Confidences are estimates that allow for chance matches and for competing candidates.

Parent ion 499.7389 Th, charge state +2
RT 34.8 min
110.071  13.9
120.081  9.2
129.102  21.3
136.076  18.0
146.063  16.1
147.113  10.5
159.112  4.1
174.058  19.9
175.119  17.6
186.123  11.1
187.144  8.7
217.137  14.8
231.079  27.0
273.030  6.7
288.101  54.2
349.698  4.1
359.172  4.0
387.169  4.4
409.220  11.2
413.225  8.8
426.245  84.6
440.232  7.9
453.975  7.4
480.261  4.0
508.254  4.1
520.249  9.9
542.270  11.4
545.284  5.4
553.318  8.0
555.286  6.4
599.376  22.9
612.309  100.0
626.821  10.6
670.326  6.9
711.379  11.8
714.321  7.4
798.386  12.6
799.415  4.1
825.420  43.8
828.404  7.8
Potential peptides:
1. (+42.01)-MGGVGEPGPR	99%
Theoretical neutral mass: 997.4651 Da
Precursor mass error: -1.9 ppm
Bond coverage: 7 of 9
Protein: Fatty acid desaturase 3 (FADS3, Q9Y5Q0)
Location: 1-10
Measured neutral mass: 997.463 Da
Peaks accounted for:
146.063  a1
174.058  b1
175.119  y1
231.079  b2
288.101  b3
359.172  a4
387.169  b4
409.220  y4-NH3
426.245  y4
555.286  y5
612.309  y6
711.379  y7
825.420  y9

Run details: The material is from Homo sapiens. The protease here was trypsin. Dissociation method: HCD.